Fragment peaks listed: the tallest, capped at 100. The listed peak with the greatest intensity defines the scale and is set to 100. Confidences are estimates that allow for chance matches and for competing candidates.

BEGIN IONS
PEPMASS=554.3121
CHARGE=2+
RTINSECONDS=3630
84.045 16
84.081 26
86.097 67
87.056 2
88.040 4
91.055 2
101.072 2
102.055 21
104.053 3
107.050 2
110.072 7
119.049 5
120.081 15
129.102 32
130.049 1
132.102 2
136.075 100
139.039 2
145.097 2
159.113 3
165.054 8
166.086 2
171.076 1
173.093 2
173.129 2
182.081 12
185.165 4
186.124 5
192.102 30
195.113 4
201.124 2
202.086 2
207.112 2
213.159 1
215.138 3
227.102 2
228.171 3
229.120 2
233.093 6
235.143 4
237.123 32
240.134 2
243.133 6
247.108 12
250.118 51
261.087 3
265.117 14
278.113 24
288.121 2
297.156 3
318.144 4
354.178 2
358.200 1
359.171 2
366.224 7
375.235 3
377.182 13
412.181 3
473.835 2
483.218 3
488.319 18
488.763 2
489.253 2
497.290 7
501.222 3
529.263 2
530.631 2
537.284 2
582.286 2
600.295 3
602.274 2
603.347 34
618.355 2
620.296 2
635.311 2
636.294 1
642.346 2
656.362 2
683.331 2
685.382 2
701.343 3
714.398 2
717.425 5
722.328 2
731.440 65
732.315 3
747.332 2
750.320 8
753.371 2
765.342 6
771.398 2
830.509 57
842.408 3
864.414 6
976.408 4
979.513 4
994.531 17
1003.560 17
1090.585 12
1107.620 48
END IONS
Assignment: NYVKDLSRL, firm
Modifications: none; Chemical formula: C49H82N14O15; Error: +1.1 ppm; Matched intensity: 57%; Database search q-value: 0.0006; Measured neutral mass: 1106.610 Da; Order not shown by the fragments: S7-R8
Peaks accounted for:
132.102: y1
375.235: y3
488.319: y4
603.347: y5
731.440: y6
366.224: y6²⁺
830.509: y7
497.290: y8²⁺
278.113: b2
377.182: b3
488.763: b8²⁺
261.087: b2-NH3
359.171: b3-H2O
87.056: a1
250.118: a2
1107.620: parent
173.129: int. LS-CO
201.124: int. LS
228.171: int. VK
229.120: int. DL
84.081: K-NH3 immonium
86.097: L/I immonium
88.040: D immonium
136.075: Y immonium

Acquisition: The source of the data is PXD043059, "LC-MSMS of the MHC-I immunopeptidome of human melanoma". Sample origin: Homo sapiens. Experimental condition: extract: MHC class I immunoprecipitated peptides. No protease was used to prepare these peptides. The measurements were made on orbitrap.